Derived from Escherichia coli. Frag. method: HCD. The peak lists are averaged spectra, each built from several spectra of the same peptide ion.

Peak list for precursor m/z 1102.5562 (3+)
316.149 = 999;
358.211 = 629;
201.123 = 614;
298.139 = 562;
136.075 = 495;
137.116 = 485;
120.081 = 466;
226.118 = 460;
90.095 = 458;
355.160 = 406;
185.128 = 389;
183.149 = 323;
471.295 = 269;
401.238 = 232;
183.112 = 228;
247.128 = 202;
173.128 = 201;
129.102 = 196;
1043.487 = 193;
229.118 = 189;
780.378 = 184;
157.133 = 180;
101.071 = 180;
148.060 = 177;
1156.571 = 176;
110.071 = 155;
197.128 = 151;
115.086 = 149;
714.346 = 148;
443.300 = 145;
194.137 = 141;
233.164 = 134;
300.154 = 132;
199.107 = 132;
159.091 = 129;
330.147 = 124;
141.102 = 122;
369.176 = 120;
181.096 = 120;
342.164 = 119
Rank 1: LSDIAPT[+57.0215]MLSLMGMEIPQEM[+57.0215]TGKPLFIVE (25%); LSDIAPT[+57.0215]M[+57.0215]LSLMGMEIPQEMTGKPLFIVE (10%); LSDIAPT[+57.0215]MLSLM[+57.0215]GMEIPQEMTGKPLFIVE (10%); LSDIAPT[+57.0215]MLSLMGM[+57.0215]EIPQEMTGKPLFIVE (5%)
The peaks do not settle the modification site.
Fragment matches, taking the likeliest candidate:
ion	m/z
immonium Q	101.071
immonium F	120.081
y1	148.060
a2	173.128
b2-H2O	183.112
b2	201.123
y2-H2O	229.118
y2	247.128
b3-H2O	298.139
internal-DIA	300.154
b3	316.149
internal-PQE	355.160
internal-PLF	358.211
internal-PLFI	471.295